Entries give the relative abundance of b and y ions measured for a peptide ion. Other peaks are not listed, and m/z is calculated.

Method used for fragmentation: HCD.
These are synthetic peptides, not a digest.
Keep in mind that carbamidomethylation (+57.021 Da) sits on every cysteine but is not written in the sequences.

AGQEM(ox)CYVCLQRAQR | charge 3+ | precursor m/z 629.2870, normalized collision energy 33
> Mz 129.07 Int 180 "b2"
> Mz 175.12 Int 160 "y1"
> Mz 257.12 Int 160 "b3"
> Mz 265.66 Int 20 "y4^2"
> Mz 303.18 Int 40 "y2"
> Mz 329.69 Int 30 "y5^2"
> Mz 374.21 Int 30 "y3"
> Mz 386.17 Int 50 "b4"
> Mz 386.23 Int 60 "y6^2"
> Mz 466.25 Int 350 "y7^2"
> Mz 515.78 Int 529 "y8^2"
> Mz 597.31 Int 539 "y9^2"
> Mz 677.33 Int 999 "y10^2"
> Mz 750.85 Int 460 "y11^2"
> Mz 792.34 Int 20 "b13^2"
> Mz 815.37 Int 559 "y12^2"
> Mz 879.40 Int 40 "y13^2"
> Mz 907.91 Int 30 "y14^2"

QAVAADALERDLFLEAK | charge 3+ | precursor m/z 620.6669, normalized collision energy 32
> Mz 147.11 Int 300 "y1"
> Mz 200.10 Int 150 "b2"
> Mz 218.15 Int 519 "y2"
> Mz 299.17 Int 110 "b3"
> Mz 347.19 Int 90 "y3"
> Mz 460.28 Int 80 "y4"
> Mz 496.28 Int 30 "y8^2"
> Mz 560.80 Int 40 "y9^2"
> Mz 607.34 Int 60 "y5"
> Mz 617.35 Int 70 "y10^2"
> Mz 627.31 Int 10 "b7"
> Mz 652.86 Int 430 "y11^2"
> Mz 700.86 Int 20 "b13^2"
> Mz 710.38 Int 460 "y12^2"
> Mz 720.43 Int 50 "y6"
> Mz 745.90 Int 709 "y13^2"
> Mz 781.41 Int 999 "y14^2"
> Mz 821.93 Int 20 "b15^2"
> Mz 830.95 Int 549 "y15^2"
> Mz 835.46 Int 20 "y7"
> Mz 857.44 Int 20 "b16^2"
> Mz 866.47 Int 110 "y16^2"
> Mz 991.56 Int 20 "y8"
> Mz 1120.60 Int 20 "y9"

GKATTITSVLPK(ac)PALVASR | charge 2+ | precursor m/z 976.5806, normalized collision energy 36
> Mz 175.12 Int 100 "y1"
> Mz 186.12 Int 160 "b2"
> Mz 257.16 Int 50 "b3"
> Mz 333.19 Int 30 "y3"
> Mz 358.21 Int 40 "b4"
> Mz 432.26 Int 30 "y4"
> Mz 459.26 Int 30 "b5"
> Mz 572.34 Int 90 "b6"
> Mz 713.43 Int 200 "y7"
> Mz 859.49 Int 50 "b9"
> Mz 980.59 Int 999 "y9"
> Mz 1093.67 Int 529 "y10"
> Mz 1192.74 Int 190 "y11"
> Mz 1279.77 Int 350 "y12"
> Mz 1380.82 Int 579 "y13"
> Mz 1493.91 Int 170 "y14"
> Mz 1594.95 Int 90 "y15"

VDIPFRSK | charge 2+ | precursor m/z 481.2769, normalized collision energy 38
> Mz 147.11 Int 50 "y1"
> Mz 215.10 Int 210 "b2"
> Mz 234.14 Int 30 "y2"
> Mz 317.69 Int 170 "y5^2"
> Mz 390.25 Int 40 "y3"
> Mz 537.31 Int 110 "y4"
> Mz 634.37 Int 999 "y5"
> Mz 747.45 Int 160 "y6"
> Mz 862.48 Int 130 "y7"

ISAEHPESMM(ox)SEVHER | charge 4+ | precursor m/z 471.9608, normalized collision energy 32
> Mz 175.12 Int 310 "y1"
> Mz 201.12 Int 190 "b2"
> Mz 221.11 Int 270 "y3^2"
> Mz 269.63 Int 10 "b5^2"
> Mz 270.65 Int 230 "y4^2"
> Mz 304.16 Int 310 "y2"
> Mz 335.17 Int 50 "y5^2"
> Mz 378.69 Int 150 "y6^2"
> Mz 441.22 Int 899 "y3"
> Mz 449.86 Int 90 "y11^3"
> Mz 452.20 Int 180 "y7^2"
> Mz 491.72 Int 20 "b9^2"
> Mz 495.55 Int 270 "y12^3"
> Mz 517.72 Int 40 "y8^2"
> Mz 538.26 Int 30 "b5"
> Mz 538.56 Int 50 "y13^3"
> Mz 540.29 Int 819 "y4"
> Mz 561.24 Int 110 "y9^2"
> Mz 562.24 Int 210 "y14^3"
> Mz 570.91 Int 20 "b15^3"
> Mz 591.25 Int 689 "y15^3"
> Mz 625.76 Int 60 "y10^2"
> Mz 669.33 Int 340 "y5"
> Mz 674.29 Int 999 "y11^2"
> Mz 742.82 Int 60 "y12^2"
> Mz 756.36 Int 939 "y6"
> Mz 807.34 Int 20 "y13^2"
> Mz 903.40 Int 140 "y7"
> Mz 1034.44 Int 30 "y8"
> Mz 1121.47 Int 100 "y9"
> Mz 1250.51 Int 40 "y10"
> Mz 1347.57 Int 20 "y11"

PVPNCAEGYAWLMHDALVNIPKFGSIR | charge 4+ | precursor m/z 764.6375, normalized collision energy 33
> Mz 175.12 Int 90 "y1"
> Mz 197.13 Int 220 "b2"
> Mz 288.20 Int 10 "y2"
> Mz 354.21 Int 30 "y6^2"
> Mz 375.24 Int 10 "y3"
> Mz 402.74 Int 260 "y7^2"
> Mz 432.26 Int 110 "y4"
> Mz 459.28 Int 10 "y8^2"
> Mz 516.30 Int 20 "y9^2"
> Mz 522.96 Int 80 "y14^3"
> Mz 565.84 Int 30 "y10^2"
> Mz 566.64 Int 30 "y15^3"
> Mz 568.25 Int 80 "b5"
> Mz 579.32 Int 280 "y5"
> Mz 604.34 Int 20 "y16^3"
> Mz 622.38 Int 10 "y11^2"
> Mz 657.90 Int 50 "y12^2"
> Mz 666.36 Int 20 "y17^3"
> Mz 690.04 Int 30 "y18^3"
> Mz 707.42 Int 110 "y6"
> Mz 715.41 Int 80 "y13^2"
> Mz 763.41 Int 80 "y20^3"
> Mz 783.94 Int 210 "y14^2"
> Mz 804.47 Int 999 "y7"
> Mz 825.36 Int 40 "b8"
> Mz 830.10 Int 30 "y22^3"
> Mz 849.46 Int 120 "y15^2"
> Mz 883.44 Int 30 "y23^3"
> Mz 894.44 Int 50 "b24^3"
> Mz 906.00 Int 80 "y16^2"
> Mz 917.56 Int 70 "y8"
> Mz 921.46 Int 10 "y24^3"
> Mz 953.81 Int 40 "y25^3"
> Mz 988.42 Int 20 "b9"
> Mz 999.04 Int 70 "y17^2"
> Mz 1031.60 Int 200 "y9"
> Mz 1034.56 Int 50 "y18^2"
> Mz 1059.46 Int 30 "b10"
> Mz 1116.09 Int 30 "y19^2"
> Mz 1130.67 Int 120 "y10"
> Mz 1144.60 Int 60 "y20^2"
> Mz 1209.13 Int 40 "y21^2"
> Mz 1243.75 Int 50 "y11"
> Mz 1314.79 Int 60 "y12"
> Mz 1324.66 Int 20 "y23^2"
> Mz 1429.82 Int 60 "y13"
> Mz 1566.88 Int 30 "y14"
> Mz 1697.92 Int 10 "y15"

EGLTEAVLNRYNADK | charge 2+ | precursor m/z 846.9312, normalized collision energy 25
> Mz 147.11 Int 583 "y1"
> Mz 187.07 Int 166 "b2"
> Mz 262.14 Int 583 "y2"
> Mz 300.16 Int 166 "b3"
> Mz 333.18 Int 333 "y3"
> Mz 401.20 Int 250 "b4"
> Mz 447.22 Int 250 "y4"
> Mz 530.25 Int 250 "b5"
> Mz 582.31 Int 250 "y10^2"
> Mz 601.28 Int 333 "b6"
> Mz 610.28 Int 250 "y5"
> Mz 646.83 Int 166 "y11^2"
> Mz 697.36 Int 833 "y12^2"
> Mz 700.35 Int 333 "b7"
> Mz 753.90 Int 416 "y13^2"
> Mz 766.38 Int 250 "y6"
> Mz 773.88 Int 416 "b14^2"
> Mz 782.41 Int 749 "y14^2"
> Mz 813.44 Int 166 "b8"
> Mz 880.43 Int 749 "y7"
> Mz 993.51 Int 999 "y8"
> Mz 1083.58 Int 166 "b10"
> Mz 1092.58 Int 666 "y9"
> Mz 1163.62 Int 666 "y10"
> Mz 1246.64 Int 166 "b11"
> Mz 1292.66 Int 333 "y11"
> Mz 1360.69 Int 250 "b12"
> Mz 1393.71 Int 166 "y12"
> Mz 1431.72 Int 250 "b13"
> Mz 1546.75 Int 333 "b14"

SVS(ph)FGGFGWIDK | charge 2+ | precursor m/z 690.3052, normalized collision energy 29
> Mz 147.11 Int 140 "y1"
> Mz 187.11 Int 250 "b2"
> Mz 262.14 Int 290 "y2"
> Mz 354.11 Int 90 "b3"
> Mz 561.30 Int 90 "y4"
> Mz 618.32 Int 240 "y5"
> Mz 765.39 Int 110 "y6"
> Mz 822.41 Int 370 "y7"
> Mz 879.44 Int 999 "y8"
> Mz 1026.50 Int 190 "y9"
> Mz 1193.50 Int 250 "y10"

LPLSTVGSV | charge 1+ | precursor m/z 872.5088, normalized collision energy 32
> Mz 205.12 Int 110 "y2"
> Mz 211.14 Int 999 "b2"
> Mz 324.23 Int 430 "b3"
> Mz 411.26 Int 400 "b4"
> Mz 512.31 Int 400 "b5"
> Mz 611.38 Int 300 "b6"
> Mz 668.40 Int 220 "b7"
> Mz 755.43 Int 130 "b8"
> Mz 759.42 Int 370 "y8"

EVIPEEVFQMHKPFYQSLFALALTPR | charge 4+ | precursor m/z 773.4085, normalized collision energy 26
> Mz 175.12 Int 14 "y1"
> Mz 229.12 Int 657 "b2"
> Mz 272.17 Int 128 "y2"
> Mz 335.72 Int 57 "y6^2"
> Mz 342.20 Int 143 "b3"
> Mz 373.22 Int 257 "y3"
> Mz 444.77 Int 29 "y8^2"
> Mz 486.30 Int 428 "y4"
> Mz 557.34 Int 685 "y5"
> Mz 670.32 Int 57 "b11^2"
> Mz 670.42 Int 400 "y6"
> Mz 741.46 Int 357 "y7"
> Mz 845.43 Int 29 "b21^3"
> Mz 876.50 Int 43 "y15^2"
> Mz 884.79 Int 14 "y22^3"
> Mz 888.53 Int 371 "y8"
> Mz 917.14 Int 999 "y23^3"
> Mz 943.48 Int 14 "b8"
> Mz 945.03 Int 29 "y16^2"
> Mz 954.84 Int 185 "y24^3"
> Mz 1001.61 Int 57 "y9"
> Mz 1010.55 Int 29 "y17^2"
> Mz 1088.65 Int 57 "y10"
> Mz 1102.05 Int 14 "b18^2"
> Mz 1148.11 Int 43 "y19^2"
> Mz 1197.64 Int 29 "y20^2"
> Mz 1202.58 Int 100 "b10"
> Mz 1211.10 Int 14 "b20^2"
> Mz 1262.16 Int 14 "y21^2"

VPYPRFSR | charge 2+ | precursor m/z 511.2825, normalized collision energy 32
> Mz 175.12 Int 190 "y1"
> Mz 197.13 Int 180 "b2"
> Mz 331.69 Int 170 "y5^2"
> Mz 360.19 Int 50 "b3"
> Mz 409.22 Int 40 "y3"
> Mz 413.22 Int 110 "y6^2"
> Mz 424.23 Int 10 "b7^2"
> Mz 461.75 Int 999 "y7^2"
> Mz 613.35 Int 10 "b5"
> Mz 662.37 Int 120 "y5"
> Mz 825.44 Int 100 "y6"
> Mz 847.45 Int 110 "b7"
> Mz 922.49 Int 70 "y7"

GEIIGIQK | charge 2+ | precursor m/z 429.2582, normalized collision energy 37
> Mz 147.11 Int 185 "y1"
> Mz 187.07 Int 876 "b2"
> Mz 275.17 Int 579 "y2"
> Mz 300.16 Int 185 "b3"
> Mz 388.26 Int 148 "y3"
> Mz 445.28 Int 999 "y4"
> Mz 558.36 Int 530 "y5"
> Mz 671.45 Int 136 "y6"

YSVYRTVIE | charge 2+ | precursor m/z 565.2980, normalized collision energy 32
> Mz 148.06 Int 629 "y1"
> Mz 251.10 Int 330 "b2"
> Mz 261.14 Int 400 "y2"
> Mz 350.17 Int 20 "b3"
> Mz 385.70 Int 60 "b6^2"
> Mz 435.23 Int 30 "b7^2"
> Mz 617.36 Int 180 "y5"
> Mz 669.34 Int 100 "b5"
> Mz 770.38 Int 260 "b6"
> Mz 780.43 Int 879 "y6"
> Mz 869.45 Int 919 "b7"
> Mz 879.49 Int 999 "y7"
> Mz 966.53 Int 989 "y8"
> Mz 982.54 Int 290 "b8"

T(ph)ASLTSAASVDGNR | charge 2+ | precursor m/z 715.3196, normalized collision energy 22
> Mz 175.12 Int 100 "y1"
> Mz 253.06 Int 190 "b2"
> Mz 289.16 Int 40 "y2"
> Mz 340.09 Int 240 "b3"
> Mz 346.18 Int 180 "y3"
> Mz 461.21 Int 320 "y4"
> Mz 489.24 Int 70 "y10^2"
> Mz 545.78 Int 50 "y11^2"
> Mz 554.22 Int 150 "b5"
> Mz 560.28 Int 230 "y5"
> Mz 589.29 Int 110 "y12^2"
> Mz 647.31 Int 649 "y6"
> Mz 712.29 Int 60 "b7"
> Mz 718.35 Int 709 "y7"
> Mz 789.38 Int 400 "y8"
> Mz 876.42 Int 999 "y9"
> Mz 977.46 Int 969 "y10"
> Mz 1090.55 Int 470 "y11"
> Mz 1177.58 Int 130 "y12"